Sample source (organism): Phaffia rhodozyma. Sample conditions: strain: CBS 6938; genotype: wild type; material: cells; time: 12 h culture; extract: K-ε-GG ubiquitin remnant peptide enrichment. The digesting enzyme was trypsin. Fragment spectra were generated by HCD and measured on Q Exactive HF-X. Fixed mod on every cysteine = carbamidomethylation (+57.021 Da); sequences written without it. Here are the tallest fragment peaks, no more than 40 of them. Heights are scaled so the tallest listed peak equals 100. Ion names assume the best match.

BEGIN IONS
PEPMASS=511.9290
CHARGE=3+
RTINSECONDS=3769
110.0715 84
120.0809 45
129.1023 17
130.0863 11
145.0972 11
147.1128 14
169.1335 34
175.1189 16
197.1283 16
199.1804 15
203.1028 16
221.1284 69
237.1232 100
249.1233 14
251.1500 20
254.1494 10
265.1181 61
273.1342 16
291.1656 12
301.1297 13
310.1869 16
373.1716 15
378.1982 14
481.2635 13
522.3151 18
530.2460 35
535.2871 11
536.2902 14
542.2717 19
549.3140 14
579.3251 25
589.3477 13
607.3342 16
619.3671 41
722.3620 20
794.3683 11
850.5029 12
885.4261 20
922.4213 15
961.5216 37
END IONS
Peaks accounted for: 110.0715 (immonium H), 120.0809 (immonium F), 129.1023 (y1-H2O), 130.0863 (y1-NH3), 147.1128 (y1), 221.1284 (a2), 249.1233 (b2), 291.1656 (y3), 378.1982 (y4), 530.2460 (y9²⁺), 794.3683 (y7), 922.4213 (y8)
Best hit: TFLIHQTWESSGK (very strong, 99%)
Modified residues: none
Precursor mass error: +1.8 ppm
Matched intensity: 35%
Bonds covered: 7 of 12
Protein match: Predicted alpha/beta hydrolase BEM46 (A0A0F7SWE0)
Protein's organism: Phaffia rhodozyma
Observed mass: 1532.765 Da
Order not shown by the fragments: T1-F2, T7-E9, S11-G12